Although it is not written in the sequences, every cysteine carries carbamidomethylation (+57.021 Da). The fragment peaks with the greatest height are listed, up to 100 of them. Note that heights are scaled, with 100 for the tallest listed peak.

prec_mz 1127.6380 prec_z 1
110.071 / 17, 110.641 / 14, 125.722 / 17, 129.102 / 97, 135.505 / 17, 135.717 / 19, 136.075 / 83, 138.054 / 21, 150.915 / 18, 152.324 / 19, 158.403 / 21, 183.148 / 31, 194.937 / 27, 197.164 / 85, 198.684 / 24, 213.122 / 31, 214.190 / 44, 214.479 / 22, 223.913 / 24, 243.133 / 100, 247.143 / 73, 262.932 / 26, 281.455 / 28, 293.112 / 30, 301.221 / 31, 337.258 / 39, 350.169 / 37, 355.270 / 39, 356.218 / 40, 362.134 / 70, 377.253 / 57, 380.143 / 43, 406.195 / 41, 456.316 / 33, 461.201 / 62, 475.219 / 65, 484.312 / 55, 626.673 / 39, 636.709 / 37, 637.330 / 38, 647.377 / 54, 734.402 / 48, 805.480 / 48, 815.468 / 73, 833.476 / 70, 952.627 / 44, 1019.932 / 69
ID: KIIEYSVYL
Confidence: very strong
Other contenders: nothing close
Precursor error: +2.9 ppm
From protein: Host cell factor 1 (HCFC1, P51610)
Fragment matches: 136.08 Imm-Y | 214.19 a2 | 350.17 int. YSV | 355.27 b3 | 356.22 int. IIE | 362.13 int. EYS-H2O | 380.14 int. EYS | 406.20 int. IEY | 456.32 a4 | 484.31 b4 | 647.38 b5 | 734.40 b6 | 805.48 a7 | 815.47 b7-H2O | 833.48 b7

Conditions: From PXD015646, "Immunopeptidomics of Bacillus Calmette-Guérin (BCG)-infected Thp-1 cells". The study looks for mycobacterial peptides presented by HLA molecules on THP-1 macrophages infected with BCG, to find new tuberculosis vaccine antigens. HLA class I (W6/32) peptides were eluted from infected cells under several conditions (live or heat-killed BCG, with or without IFN-gamma plus anti-IL10, harvested at 1 or 7 days). Each sample was split into two HPLC fraction pools. The sample: organism: Homo sapiens infected with Mycobacterium bovis BCG; strain: THP-1; material: macrophage-like cells (PMA-differentiated); treatment: infection with BCG-GFP; extract: HLA class I-bound peptides (W6/32 immunoprecipitation); fraction: pooled odd HPLC fractions. A protease was not used on the sample before the peptides were measured. Tandem mass spectra were obtained on Orbitrap Fusion Lumos.